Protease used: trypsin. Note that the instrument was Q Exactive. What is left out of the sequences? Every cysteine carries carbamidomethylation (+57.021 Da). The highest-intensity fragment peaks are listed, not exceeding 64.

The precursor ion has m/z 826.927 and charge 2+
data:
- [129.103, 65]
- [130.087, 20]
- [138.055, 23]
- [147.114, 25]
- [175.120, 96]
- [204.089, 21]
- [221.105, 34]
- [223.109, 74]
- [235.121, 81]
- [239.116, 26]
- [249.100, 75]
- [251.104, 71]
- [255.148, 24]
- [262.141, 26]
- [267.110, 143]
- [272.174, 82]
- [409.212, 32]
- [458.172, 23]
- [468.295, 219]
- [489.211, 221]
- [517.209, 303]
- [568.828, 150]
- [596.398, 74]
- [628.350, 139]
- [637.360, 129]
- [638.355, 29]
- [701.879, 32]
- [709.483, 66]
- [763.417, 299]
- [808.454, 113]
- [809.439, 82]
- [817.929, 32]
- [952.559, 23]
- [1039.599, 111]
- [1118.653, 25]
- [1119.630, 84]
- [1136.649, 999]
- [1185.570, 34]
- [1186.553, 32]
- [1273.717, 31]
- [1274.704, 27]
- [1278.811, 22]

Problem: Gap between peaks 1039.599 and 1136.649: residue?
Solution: Gap 97.050: proline (P), residue mass 97.053.

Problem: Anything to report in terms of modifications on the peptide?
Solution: No, none.

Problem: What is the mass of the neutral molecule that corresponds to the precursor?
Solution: From (m/z − 1.00728) × 2 we get 1651.839 Da.

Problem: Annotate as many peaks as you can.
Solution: y10 at 1136.649 | b4 at 517.209 | a4 at 489.211 | y4 at 468.295 | y10(2+) at 568.828 | internal EH at 267.110 | y11-H2O(2+) at 628.350 | y11(2+) at 637.360 | y9 at 1039.599 | y1 at 175.120 | y10-NH3 at 1119.630 | y2 at 272.174 | internal HP at 235.121 | internal EH-H2O at 249.100 | y5 at 596.398 | a2 at 223.109 | b2 at 251.104 | y6 at 709.483 | b10 at 1185.570 | y12(2+) at 701.879 | precursor-H2O(2+) at 817.929 | y11 at 1273.717 | internal EH-CO at 239.116 | y10-H2O at 1118.653 | y2-NH3 at 255.148 | y8 at 952.559

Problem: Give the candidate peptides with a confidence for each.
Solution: SYEHPSNELKPVPR
Reliability: confident

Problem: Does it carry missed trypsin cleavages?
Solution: No, none.